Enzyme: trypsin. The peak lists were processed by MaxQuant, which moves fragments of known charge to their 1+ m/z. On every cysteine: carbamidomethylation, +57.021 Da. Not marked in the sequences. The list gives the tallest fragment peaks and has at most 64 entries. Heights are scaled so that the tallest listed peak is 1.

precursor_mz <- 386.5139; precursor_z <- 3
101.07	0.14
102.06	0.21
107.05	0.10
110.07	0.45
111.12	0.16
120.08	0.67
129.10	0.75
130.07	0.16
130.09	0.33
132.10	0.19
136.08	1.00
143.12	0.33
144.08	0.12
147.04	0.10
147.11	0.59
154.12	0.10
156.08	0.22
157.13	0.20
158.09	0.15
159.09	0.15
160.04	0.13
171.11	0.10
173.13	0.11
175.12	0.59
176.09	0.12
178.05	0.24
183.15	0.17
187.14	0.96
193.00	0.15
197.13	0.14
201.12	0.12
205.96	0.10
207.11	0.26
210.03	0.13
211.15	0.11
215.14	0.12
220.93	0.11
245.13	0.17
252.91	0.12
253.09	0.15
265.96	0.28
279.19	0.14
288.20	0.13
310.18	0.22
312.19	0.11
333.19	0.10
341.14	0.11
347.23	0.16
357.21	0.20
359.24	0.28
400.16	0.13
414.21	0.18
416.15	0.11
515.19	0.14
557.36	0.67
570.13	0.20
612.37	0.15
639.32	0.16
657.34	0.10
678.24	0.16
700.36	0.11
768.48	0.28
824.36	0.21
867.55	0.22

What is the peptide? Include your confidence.
VAYDFHDYK (95%)

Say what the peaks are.
110.07: imm H, 120.08: imm F, 129.10: y1-H2O, 130.09: y1-NH3, 136.08: imm Y, 143.12: a2, 147.11: y1, 171.11: b2, 310.18: y2, 400.16: int(DFH), 515.19: int(DFHD), 824.36: y6

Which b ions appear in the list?
b2.

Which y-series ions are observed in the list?
y1, y2 and y6.

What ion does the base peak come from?
Ion imm Y is the peak at m/z 136.08: the immonium ion of tyrosine.